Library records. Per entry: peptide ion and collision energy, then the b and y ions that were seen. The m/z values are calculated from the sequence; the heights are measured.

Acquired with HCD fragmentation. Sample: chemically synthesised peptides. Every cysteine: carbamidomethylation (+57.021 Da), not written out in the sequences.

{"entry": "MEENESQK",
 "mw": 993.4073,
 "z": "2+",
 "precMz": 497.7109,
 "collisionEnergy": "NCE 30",
 "mz_array": [147.113, 261.090, 275.171, 362.203, 390.133, 491.246, 605.289, 633.218, 734.332, 863.374],
 "intensity_array": [12, 47, 5, 19, 3, 8, 25, 2, 100, 87],
 "assignment": ["y1", "b2", "y2", "y3", "b3", "y4", "y5", "b5", "y6", "y7"]}

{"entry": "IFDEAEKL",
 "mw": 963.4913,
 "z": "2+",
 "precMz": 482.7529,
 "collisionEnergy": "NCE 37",
 "mz_array": [132.102, 260.197, 261.160, 376.187, 389.239, 460.277, 505.229, 589.319, 704.346, 833.404, 851.415],
 "intensity_array": [7, 100, 10, 7, 21, 22, 2, 18, 34, 6, 24],
 "assignment": ["y1", "y2", "b2", "b3", "y3", "y4", "b4", "y5", "y6", "b7", "y7"]}

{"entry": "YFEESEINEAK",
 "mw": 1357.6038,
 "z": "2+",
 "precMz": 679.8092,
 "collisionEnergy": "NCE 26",
 "mz_array": [147.113, 218.150, 311.139, 347.193, 440.182, 461.235, 524.743, 569.224, 574.320, 598.278, 656.256, 703.362, 785.299, 790.394, 898.383, 919.437, 1048.479, 1141.468, 1195.548],
 "intensity_array": [3, 6, 47, 3, 14, 14, 2, 6, 12, 8, 1, 10, 2, 35, 1, 42, 100, 1, 12],
 "assignment": ["y1", "y2", "b2", "y3", "b3", "y4", "y9²⁺", "b4", "y5", "y10²⁺", "b5", "y6", "b6", "y7", "b7", "y8", "y9", "b9", "y10"]}

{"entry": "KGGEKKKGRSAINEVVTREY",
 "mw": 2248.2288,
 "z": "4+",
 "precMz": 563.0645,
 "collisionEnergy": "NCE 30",
 "mz_array": [182.081, 334.174, 414.254, 452.269, 467.225, 495.283, 528.306, 561.328, 568.273, 583.992, 620.878, 667.341, 677.899, 707.719, 742.421, 747.389, 766.409, 791.955, 811.436, 895.452],
 "intensity_array": [5, 10, 2, 10, 5, 66, 20, 5, 51, 5, 7, 100, 15, 22, 71, 5, 20, 22, 5, 5],
 "assignment": ["y1", "y5²⁺", "b12³⁺", "b13³⁺", "y3", "b14³⁺", "b15³⁺", "b16³⁺", "y4", "y15³⁺", "b12²⁺", "y5", "b13²⁺", "y19³⁺", "b14²⁺", "y13²⁺", "y6", "b15²⁺", "y14²⁺", "y7"]}

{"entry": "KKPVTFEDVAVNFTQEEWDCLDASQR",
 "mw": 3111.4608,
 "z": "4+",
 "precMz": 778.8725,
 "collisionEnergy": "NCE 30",
 "mz_array": [129.102, 175.119, 257.197, 303.178, 390.210, 415.742, 425.198, 453.318, 461.247, 473.256, 482.711, 522.790, 554.366, 558.308, 575.751, 576.274, 607.843, 664.864, 689.358, 701.434, 738.398, 788.922, 830.477, 849.388, 852.951, 917.473, 945.504, 964.415, 981.994, 1044.572, 1075.034, 1115.609, 1132.547, 1150.495, 1212.562, 1214.678, 1279.537, 1328.721, 1408.580, 1475.789],
 "intensity_array": [9, 13, 8, 9, 28, 1, 8, 5, 49, 7, 1, 9, 1, 13, 5, 100, 15, 14, 43, 3, 10, 9, 2, 43, 9, 14, 8, 48, 29, 6, 3, 9, 7, 18, 4, 8, 6, 2, 4, 2],
 "assignment": ["b2²⁺", "y1", "b2", "y2", "y3", "b7²⁺", "y7²⁺", "b4", "y4", "b8²⁺", "y8²⁺", "b9²⁺", "b5", "b10²⁺", "y9²⁺", "y5", "b11²⁺", "b12²⁺", "y6", "b6", "b13²⁺", "b14²⁺", "b7", "y7", "b15²⁺", "b16²⁺", "b8", "y8", "b17²⁺", "b9", "b18²⁺", "b10", "b19²⁺", "y9", "b20²⁺", "b11", "y10", "b12", "y11", "b13"]}

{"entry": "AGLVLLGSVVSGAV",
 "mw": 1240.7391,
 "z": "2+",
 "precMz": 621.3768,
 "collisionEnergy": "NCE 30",
 "mz_array": [118.086, 129.066, 189.123, 242.150, 333.177, 341.218, 432.245, 454.302, 531.314, 567.386, 675.367, 711.440, 788.451, 810.508, 901.535, 909.577],
 "intensity_array": [100, 11, 58, 92, 46, 81, 24, 88, 10, 51, 11, 23, 12, 15, 13, 22],
 "assignment": ["y1", "b2", "y2", "b3", "y4", "b4", "y5", "b5", "y6", "b6", "y8", "b8", "y9", "b9", "y10", "b10"]}

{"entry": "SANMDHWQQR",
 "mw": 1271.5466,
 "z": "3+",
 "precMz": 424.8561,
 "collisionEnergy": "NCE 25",
 "mz_array": [159.076, 175.119, 273.119, 303.178, 377.691, 431.236, 435.204, 500.725, 549.725, 557.746, 593.265, 617.315, 754.374, 869.401],
 "intensity_array": [20, 4, 2, 4, 13, 8, 14, 20, 16, 100, 25, 14, 6, 8],
 "assignment": ["b2", "y1", "b3", "y2", "y5²⁺", "y3", "y6²⁺", "y7²⁺", "b9²⁺", "y8²⁺", "y9²⁺", "y4", "y5", "y6"]}

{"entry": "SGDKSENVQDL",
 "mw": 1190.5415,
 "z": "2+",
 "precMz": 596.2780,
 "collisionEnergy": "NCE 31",
 "mz_array": [132.102, 145.061, 247.129, 359.654, 375.187, 409.188, 474.256, 475.215, 530.731, 604.257, 718.300, 817.369, 945.427, 1060.454],
 "intensity_array": [45, 8, 90, 24, 25, 18, 16, 6, 14, 20, 100, 82, 35, 18],
 "assignment": ["y1", "b2", "y2", "b7²⁺", "y3", "b8²⁺", "y4", "b5", "b10²⁺", "b6", "b7", "b8", "b9", "b10"]}

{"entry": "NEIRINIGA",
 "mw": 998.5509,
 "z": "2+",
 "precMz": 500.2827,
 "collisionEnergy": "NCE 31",
 "mz_array": [147.076, 244.093, 260.160, 313.685, 357.177, 370.706, 427.248, 513.278, 626.362, 643.389, 740.405, 756.473, 853.489, 885.515, 910.510],
 "intensity_array": [49, 27, 7, 1, 5, 20, 3, 11, 16, 25, 100, 60, 20, 7, 8],
 "assignment": ["y2", "b2", "y3", "b5²⁺", "b3", "b6²⁺", "b7²⁺", "b4", "b5", "y6", "b6", "y7", "b7", "y8", "b8"]}

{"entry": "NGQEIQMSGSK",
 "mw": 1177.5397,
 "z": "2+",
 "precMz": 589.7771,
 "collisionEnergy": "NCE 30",
 "mz_array": [147.113, 172.072, 234.145, 291.166, 300.130, 378.198, 429.173, 504.245, 509.239, 637.297, 750.381, 879.424, 1007.483, 1032.442, 1064.504],
 "intensity_array": [13, 24, 7, 18, 35, 36, 22, 2, 46, 67, 69, 100, 15, 2, 7],
 "assignment": ["y1", "b2", "y2", "y3", "b3", "y4", "b4", "y9²⁺", "y5", "y6", "y7", "y8", "y9", "b10", "y10"]}

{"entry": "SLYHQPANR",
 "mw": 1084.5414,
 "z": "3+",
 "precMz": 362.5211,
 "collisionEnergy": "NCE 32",
 "mz_array": [175.119, 201.123, 229.130, 289.162, 360.199, 361.688, 443.220, 457.252, 585.310, 629.304, 722.369],
 "intensity_array": [27, 6, 4, 9, 11, 18, 4, 100, 43, 2, 7],
 "assignment": ["y1", "b2", "y4²⁺", "y2", "y3", "y6²⁺", "y7²⁺", "y4", "y5", "b5", "y6"]}

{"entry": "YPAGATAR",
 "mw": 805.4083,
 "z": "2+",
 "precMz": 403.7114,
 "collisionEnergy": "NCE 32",
 "mz_array": [175.119, 246.156, 261.123, 322.180, 332.160, 347.204, 418.241, 475.262, 546.299, 643.352],
 "intensity_array": [10, 1, 9, 58, 1, 6, 5, 64, 100, 27],
 "assignment": ["y1", "y2", "b2", "y7²⁺", "b3", "y3", "y4", "y5", "y6", "y7"]}

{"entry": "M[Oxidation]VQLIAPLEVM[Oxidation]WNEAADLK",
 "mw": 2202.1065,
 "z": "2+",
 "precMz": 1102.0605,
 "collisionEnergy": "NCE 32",
 "mz_array": [147.113, 247.111, 260.197, 375.170, 375.224, 446.261, 488.254, 517.298, 601.338, 646.341, 672.375, 760.384, 766.377, 801.895, 946.463, 1093.498, 1192.567, 1321.609, 1434.693, 1531.746, 1602.783, 1715.867, 1828.951],
 "intensity_array": [2, 26, 6, 100, 4, 3, 73, 6, 20, 4, 11, 10, 4, 3, 10, 10, 7, 6, 2, 36, 23, 6, 2],
 "assignment": ["y1", "b2", "y2", "b3", "y3", "y4", "b4", "y5", "b5", "y6", "b6", "y7", "y13²⁺", "y14²⁺", "y8", "y9", "y10", "y11", "y12", "y13", "y14", "y15", "y16"]}